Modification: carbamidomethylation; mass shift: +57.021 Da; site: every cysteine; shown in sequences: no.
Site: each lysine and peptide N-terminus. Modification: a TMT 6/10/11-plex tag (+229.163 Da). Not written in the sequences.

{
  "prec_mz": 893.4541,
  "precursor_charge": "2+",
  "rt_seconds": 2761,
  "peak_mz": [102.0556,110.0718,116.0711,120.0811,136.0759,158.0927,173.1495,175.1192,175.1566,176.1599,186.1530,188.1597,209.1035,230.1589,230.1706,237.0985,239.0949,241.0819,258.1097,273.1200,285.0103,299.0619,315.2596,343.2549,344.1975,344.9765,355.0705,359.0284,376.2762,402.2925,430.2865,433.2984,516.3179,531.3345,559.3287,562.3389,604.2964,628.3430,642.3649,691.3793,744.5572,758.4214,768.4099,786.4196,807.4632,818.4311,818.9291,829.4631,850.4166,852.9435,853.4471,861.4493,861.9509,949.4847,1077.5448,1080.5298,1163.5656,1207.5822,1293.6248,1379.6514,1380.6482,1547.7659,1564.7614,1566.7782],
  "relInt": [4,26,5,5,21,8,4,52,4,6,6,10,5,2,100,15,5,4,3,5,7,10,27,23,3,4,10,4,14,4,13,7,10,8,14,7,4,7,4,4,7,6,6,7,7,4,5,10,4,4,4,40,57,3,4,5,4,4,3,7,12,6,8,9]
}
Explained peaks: 175.12: y1 +R | 516.32: y4 +LLD | 1080.53: y9 | 343.25: b1 +I | 430.29: b2 +S | 559.33: b3 +E | 850.42: b6 +M[+15.9949]GS | 158.09: y1-NH3 | 273.12: y2-NH3 | 1163.57: y10-CH4SO | 1379.65: y12-CH4SO | 642.36: b4-CH4SO | 786.42: b6-CH4SO | 949.48: b7-CH4SO | 1077.54: b8-CH4SO | 315.26: a1 | 402.29: a2 | 531.33: a3 | 861.45: precursor-CH4SO^2 | 102.06: imm(E) | 136.08: imm(Y) | 230.17: tag ion | 861.95: precursor-CH4SO^2 iso1
ID: ISEM[+15.9949]GSYQELLDR
Est. probability: 0.90
Modifications: oxidation on M4; Elemental formula: C73[13C]4H125N18[15N]O27S; Intensity explained: 60%; Backbone bonds with an ion: 7 of 12; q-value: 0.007; Protein's organism: Mus musculus; Neutral mass: 1784.894 Da; Order taken from the database: G5-S6, Y7-E9, L10-D12

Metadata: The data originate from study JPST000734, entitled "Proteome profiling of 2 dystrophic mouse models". Species of origin: Mus musculus. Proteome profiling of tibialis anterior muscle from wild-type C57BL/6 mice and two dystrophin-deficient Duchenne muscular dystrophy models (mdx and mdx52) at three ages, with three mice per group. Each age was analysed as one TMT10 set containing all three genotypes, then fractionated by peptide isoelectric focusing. The peptides result from digestion with trypsin. Mass spectrometer Q Exactive, fragmentation HCD.